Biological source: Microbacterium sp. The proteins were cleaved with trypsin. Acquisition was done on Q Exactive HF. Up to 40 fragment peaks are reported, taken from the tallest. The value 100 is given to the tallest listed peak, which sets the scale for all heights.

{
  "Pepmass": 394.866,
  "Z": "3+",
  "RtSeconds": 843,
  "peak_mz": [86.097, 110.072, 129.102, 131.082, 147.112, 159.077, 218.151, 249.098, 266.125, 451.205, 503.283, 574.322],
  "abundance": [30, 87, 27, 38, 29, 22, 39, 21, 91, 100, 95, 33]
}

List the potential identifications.
HQAGGASAGDLAK (99%)

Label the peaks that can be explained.
451.205 -> b5 | 503.283 -> y5 | 266.125 -> b2 | 110.072 -> Imm-H | 218.151 -> y2 | 131.082 -> internal-AS-CO | 574.322 -> y6 | 86.097 -> Imm-L/I | 147.112 -> y1 | 129.102 -> y1-H2O | 159.077 -> internal-AS | 249.098 -> b2-NH3